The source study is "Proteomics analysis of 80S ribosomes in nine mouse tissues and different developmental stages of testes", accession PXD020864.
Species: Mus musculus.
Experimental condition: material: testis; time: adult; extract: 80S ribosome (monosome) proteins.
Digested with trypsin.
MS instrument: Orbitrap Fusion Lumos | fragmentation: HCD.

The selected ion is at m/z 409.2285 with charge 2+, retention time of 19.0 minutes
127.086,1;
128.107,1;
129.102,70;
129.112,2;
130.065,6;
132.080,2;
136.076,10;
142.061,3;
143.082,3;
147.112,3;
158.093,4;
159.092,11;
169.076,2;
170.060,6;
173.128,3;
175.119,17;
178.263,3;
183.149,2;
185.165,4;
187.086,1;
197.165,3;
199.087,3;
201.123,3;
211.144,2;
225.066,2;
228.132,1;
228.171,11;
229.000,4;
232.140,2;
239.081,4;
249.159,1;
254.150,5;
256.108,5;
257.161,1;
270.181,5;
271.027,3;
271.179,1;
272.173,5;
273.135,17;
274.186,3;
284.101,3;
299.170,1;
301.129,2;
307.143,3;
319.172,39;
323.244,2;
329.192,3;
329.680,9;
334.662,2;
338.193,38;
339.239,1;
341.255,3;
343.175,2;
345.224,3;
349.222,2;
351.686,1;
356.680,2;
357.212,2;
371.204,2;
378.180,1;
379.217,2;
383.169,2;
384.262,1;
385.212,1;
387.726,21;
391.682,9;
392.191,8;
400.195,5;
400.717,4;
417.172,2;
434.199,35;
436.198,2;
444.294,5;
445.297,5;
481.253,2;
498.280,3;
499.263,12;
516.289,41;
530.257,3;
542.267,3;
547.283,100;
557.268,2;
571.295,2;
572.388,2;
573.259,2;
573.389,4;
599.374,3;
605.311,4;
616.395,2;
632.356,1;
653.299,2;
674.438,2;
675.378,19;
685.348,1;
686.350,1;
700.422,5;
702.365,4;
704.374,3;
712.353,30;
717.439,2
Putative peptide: [+43.0058]-VKLDGSR [strong, 85%]; else something else [very weak, 15%]
Modifications: carbamylation on the N-terminus
Calculated monoisotopic mass: 816.4454 Da
Matched intensity: 40%
Organism: Mus musculus
Neutral mass: 816.442 Da
Stretches of unproven order: G5-S6
Ion assignments: 129.112 (Imm-R), 143.082 (b1), 158.093 (y1-NH3), 175.119 (y1), 254.150 (b2-NH3), 271.179 (b2), 319.172 (y3), 329.680 (y6-NH3^2), 338.193 (y6^2), 357.212 (internal KLD), 384.262 (b3), 400.717 (precursor-NH3^2), 417.172 (y4-NH3), 434.199 (y4), 530.257 (y5-NH3), 547.283 (y5), 675.378 (y6)